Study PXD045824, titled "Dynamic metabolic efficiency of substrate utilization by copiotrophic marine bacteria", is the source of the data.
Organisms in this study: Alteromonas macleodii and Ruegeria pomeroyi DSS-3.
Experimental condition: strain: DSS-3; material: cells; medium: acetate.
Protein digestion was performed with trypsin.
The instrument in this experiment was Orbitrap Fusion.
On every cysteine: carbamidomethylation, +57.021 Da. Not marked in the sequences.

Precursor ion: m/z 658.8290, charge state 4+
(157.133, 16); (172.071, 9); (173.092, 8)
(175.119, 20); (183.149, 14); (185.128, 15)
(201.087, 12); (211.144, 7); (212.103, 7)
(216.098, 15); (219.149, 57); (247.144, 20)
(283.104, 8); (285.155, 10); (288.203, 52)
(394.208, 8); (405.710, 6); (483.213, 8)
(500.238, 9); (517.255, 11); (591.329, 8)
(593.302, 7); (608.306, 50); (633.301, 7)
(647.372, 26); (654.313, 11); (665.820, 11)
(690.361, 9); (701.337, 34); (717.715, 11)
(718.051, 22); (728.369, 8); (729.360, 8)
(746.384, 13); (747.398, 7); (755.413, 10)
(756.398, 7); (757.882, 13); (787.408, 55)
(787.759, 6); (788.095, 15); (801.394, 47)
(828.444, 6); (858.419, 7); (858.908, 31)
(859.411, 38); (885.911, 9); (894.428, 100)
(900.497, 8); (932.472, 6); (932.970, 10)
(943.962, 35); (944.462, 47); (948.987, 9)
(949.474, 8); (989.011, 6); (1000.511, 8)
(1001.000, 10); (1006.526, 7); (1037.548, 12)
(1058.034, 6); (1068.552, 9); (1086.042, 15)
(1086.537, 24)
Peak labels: {"GN internal": 172.071, "y1": 175.119, "PN internal": 212.103, "SQ internal": 216.098, "a2": 219.149, "b2": 247.144, "GNL internal": 285.155, "y6++": 405.710, "y4": 517.255, "y9++": 608.306, "b6": 633.301, "y5": 654.313, "y10++": 665.820, "y11++": 701.337, "b7-H2O": 728.369, "b7-NH3": 729.360, "b7": 746.384, "y12++": 757.882, "y13++": 801.394, "y14++": 858.908, "y14++ iso1": 859.411, "y15-NH3++": 885.911, "y15++": 894.428, "y16++": 943.962, "y16++ iso1": 944.462, "y17++": 1000.511, "y19++": 1086.042, "y19++ iso1": 1086.537}
Putative peptide: VFSQGNLVADSLADYLERHPNMR
Estimated probability: 99%
Alternatives: none
Mods: none
Chemical formula: C114H178N34O36S
Monoisotopic mass: 2631.2864 Da
Error: +0.2 ppm
Share of listed intensity explained: 60%
Protein: Glutamate racemase (murI, Q5LS93)
Location: 214-236
Measured neutral mass: 2631.287 Da
Order taken from the database: V1-F2, S3-Q4, G5-N6, Y15-E17, P20-M22
Likely interfering peptide: ALLAEAGLPNGFETTLHLPPPSYAR [z=4] - b2 185.128, y5 593.302, y6 690.361, y7 787.408, y8 900.497, y9 1037.548